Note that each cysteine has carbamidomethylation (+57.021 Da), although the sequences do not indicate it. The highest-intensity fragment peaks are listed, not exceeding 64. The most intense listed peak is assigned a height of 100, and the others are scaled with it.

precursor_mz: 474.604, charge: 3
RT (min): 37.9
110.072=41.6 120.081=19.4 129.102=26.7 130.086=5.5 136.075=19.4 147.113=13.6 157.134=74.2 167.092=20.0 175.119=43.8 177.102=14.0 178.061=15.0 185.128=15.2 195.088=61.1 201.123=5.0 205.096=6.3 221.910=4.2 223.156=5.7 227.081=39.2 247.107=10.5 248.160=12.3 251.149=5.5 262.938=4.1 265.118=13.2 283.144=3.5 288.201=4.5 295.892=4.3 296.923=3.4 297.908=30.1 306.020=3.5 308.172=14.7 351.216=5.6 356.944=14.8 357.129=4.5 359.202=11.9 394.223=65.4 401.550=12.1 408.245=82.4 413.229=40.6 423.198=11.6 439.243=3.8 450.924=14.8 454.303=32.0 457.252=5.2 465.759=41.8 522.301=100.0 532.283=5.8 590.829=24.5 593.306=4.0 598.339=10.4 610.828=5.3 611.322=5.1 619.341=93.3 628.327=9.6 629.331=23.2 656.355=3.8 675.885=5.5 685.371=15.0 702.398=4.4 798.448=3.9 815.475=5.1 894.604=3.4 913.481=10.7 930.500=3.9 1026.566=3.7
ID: ALGHLDLSGNRLR
Confidence in the match: firm
Formula: C60H104N22O18
Theoretical neutral mass: 1420.7899 Da
Backbone bonds with an ion: 9 of 12
Protein match: Leucine-rich alpha-2-glycoprotein (LRG1, P02750)
Protein's organism: Homo sapiens
Neutral mass: 1420.790 Da
Order taken from the database: S8-R11
Assigned peaks: [(175.119, "y1"), (288.201, "y2"), (702.398, "y6"), (815.475, "y7"), (408.245, "y7^2+"), (930.500, "y8"), (465.759, "y8^2+"), (522.301, "y9^2+"), (590.829, "y10^2+"), (394.223, "y10^3+"), (619.341, "y11^2+"), (413.229, "y11^3+"), (675.885, "y12^2+"), (450.924, "y12^3+"), (185.128, "b2"), (598.339, "y5-NH3"), (685.371, "y6-NH3"), (798.448, "y7-NH3"), (913.481, "y8-NH3"), (1026.566, "y9-NH3"), (610.828, "y11-NH3^2+"), (157.134, "a2"), (167.092, "int(GH-CO)"), (195.088, "int(GH)"), (201.123, "int(LS)"), (223.156, "int(HL-CO)"), (251.149, "int(HL)"), (308.172, "int(LGH)"), (423.198, "int(GHLD)"), (110.072, "immonium H")]

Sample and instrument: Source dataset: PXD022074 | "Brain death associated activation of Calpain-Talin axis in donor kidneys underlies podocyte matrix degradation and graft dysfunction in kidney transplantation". Taxon: Homo sapiens. Recorded for this sample: run type: fraction series; material: kidney cortex biopsy, pooled; fraction: gel slice 14. enzyme=trypsin. Measured on Q Exactive HF.